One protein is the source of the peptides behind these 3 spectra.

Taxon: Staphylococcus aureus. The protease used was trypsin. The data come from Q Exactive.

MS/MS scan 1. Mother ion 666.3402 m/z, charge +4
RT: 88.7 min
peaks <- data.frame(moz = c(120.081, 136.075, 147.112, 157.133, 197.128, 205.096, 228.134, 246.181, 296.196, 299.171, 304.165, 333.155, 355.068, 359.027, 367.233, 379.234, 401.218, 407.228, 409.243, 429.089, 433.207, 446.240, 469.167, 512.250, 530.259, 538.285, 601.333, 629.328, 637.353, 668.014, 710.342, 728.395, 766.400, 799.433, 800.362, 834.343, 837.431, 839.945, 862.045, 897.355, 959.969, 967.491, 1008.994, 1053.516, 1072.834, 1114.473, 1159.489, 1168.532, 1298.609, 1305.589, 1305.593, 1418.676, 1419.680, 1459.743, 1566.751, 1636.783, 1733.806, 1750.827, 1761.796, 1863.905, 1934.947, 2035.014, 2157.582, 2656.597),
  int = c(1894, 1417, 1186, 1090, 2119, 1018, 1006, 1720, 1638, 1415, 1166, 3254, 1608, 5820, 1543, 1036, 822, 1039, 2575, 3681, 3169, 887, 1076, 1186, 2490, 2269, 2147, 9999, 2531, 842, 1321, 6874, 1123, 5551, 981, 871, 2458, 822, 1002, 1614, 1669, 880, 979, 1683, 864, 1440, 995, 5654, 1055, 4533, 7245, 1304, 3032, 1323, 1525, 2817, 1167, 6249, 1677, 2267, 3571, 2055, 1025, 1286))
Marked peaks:
147.112,y1
246.181,y2
409.243,y3
538.285,y4
637.353,y5
766.400,y6
837.431,y7
1053.516,y9
1168.532,y10
1305.593,y11
1418.676,y12
1636.783,y14
1750.827,y15
1863.905,y16
1934.947,y17
205.096,b2
304.165,b3
433.207,b4
530.259,b5
629.328,b6
728.395,b7
799.433,b8
1733.806,y15-NH3
1008.994,y18-NH3(2+)
512.250,b5-H2O
601.333,a6
197.128,internal PV
228.134,internal IN
296.196,internal PVV
299.171,internal AIN
333.155,internal NAF
367.233,internal PVVA
446.240,internal INAF
469.167,internal HDTD
120.081,immonium F
136.075,immonium Y
Peptide call: FGVEPVVAINAFIHDTDAEVEYVK
Posterior probability: 0.99

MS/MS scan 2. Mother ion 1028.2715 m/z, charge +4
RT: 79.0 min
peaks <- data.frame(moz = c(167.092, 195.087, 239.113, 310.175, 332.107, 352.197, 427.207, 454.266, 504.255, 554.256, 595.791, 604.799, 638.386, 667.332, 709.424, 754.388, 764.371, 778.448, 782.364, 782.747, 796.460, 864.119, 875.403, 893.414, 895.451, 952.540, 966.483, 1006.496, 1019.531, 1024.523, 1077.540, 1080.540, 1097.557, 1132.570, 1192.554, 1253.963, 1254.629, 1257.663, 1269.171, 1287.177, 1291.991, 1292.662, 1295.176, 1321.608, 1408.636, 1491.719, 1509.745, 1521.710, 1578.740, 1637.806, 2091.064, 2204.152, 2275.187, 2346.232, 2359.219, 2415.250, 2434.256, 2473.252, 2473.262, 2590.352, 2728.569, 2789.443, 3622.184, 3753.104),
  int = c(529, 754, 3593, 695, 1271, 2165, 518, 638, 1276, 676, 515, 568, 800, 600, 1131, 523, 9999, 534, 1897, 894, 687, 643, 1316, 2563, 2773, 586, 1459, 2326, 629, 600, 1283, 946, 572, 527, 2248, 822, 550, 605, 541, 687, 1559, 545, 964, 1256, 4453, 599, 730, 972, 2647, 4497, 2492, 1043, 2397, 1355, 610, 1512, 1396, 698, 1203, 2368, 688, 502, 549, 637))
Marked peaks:
310.175,y2
504.255,y4
764.371,y6
893.414,y7
1006.496,y8
1077.540,y9
1192.554,y10
1321.608,y11
1408.636,y12
1521.710,y13
1578.740,y14
2473.262,y23
239.113,b2
352.197,b3
554.256,b5
667.332,b6
782.364,b7
895.451,b8
966.483,b9
1080.540,b10
604.799,b11(2+)
1509.745,b14
1637.806,b15
2091.064,b19
2204.152,b20
2275.187,b21
2346.232,b22
782.747,b22(3+)
1295.176,b25(2+)
2789.443,b27
875.403,y7-H2O
1292.662,y24-NH3(2+)
595.791,b11-H2O(2+)
2415.250,b23-H2O
1257.663,b24-H2O(2+)
167.092,internal GH-CO
195.087,internal GH
332.107,internal SED
454.266,internal PIKD
638.386,internal PIKDIA
Peptide call: THLSDLDIANQSTLQPIKDIAASVGISEDALEPYGHYK
Posterior probability: 0.99

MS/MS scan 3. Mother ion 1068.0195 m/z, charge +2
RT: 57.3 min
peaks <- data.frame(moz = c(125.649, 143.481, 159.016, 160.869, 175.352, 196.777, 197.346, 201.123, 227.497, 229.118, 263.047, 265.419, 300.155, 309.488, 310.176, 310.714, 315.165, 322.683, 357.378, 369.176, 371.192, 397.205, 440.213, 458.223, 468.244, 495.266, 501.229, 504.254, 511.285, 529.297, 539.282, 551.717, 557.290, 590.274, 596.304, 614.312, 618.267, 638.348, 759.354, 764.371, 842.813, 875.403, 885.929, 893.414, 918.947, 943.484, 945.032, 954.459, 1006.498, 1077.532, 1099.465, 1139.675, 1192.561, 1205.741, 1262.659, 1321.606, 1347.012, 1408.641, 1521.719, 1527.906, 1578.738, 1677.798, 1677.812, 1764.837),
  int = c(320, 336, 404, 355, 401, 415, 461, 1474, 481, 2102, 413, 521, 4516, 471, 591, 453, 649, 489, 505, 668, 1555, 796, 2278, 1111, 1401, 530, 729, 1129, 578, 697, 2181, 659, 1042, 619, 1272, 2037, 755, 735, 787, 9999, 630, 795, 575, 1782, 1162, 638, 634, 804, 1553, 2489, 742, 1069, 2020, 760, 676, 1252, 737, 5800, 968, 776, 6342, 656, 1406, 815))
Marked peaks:
310.176,y2
504.254,y4
764.371,y6
893.414,y7
1006.498,y8
1077.532,y9
1192.561,y10
1321.606,y11
1408.641,y12
1521.719,y13
1578.738,y14
1677.812,y15
1764.837,y16
229.118,b2
300.155,b3
371.192,b4
458.223,b5
557.290,b6
614.312,b7
875.403,y7-H2O
440.213,b5-H2O
539.282,b6-H2O
596.304,b7-H2O
201.123,a2
529.297,a6
315.165,internal ASVG
618.267,internal PYGHY
Peptide call: DIAASVGISEDALEPYGHYK
Posterior probability: 0.99

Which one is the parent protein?
Formate--tetrahydrofolate ligase (fhs, Q99TD2).

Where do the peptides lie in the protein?
THLSDLDIANQSTLQPIKDIAASVGISEDALEPYGHYK (2-39), DIAASVGISEDALEPYGHYK (20-39), FGVEPVVAINAFIHDTDAEVEYVK (370-393).

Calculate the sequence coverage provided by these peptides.
The protein has 555 residues and they cover 62 of them (11%).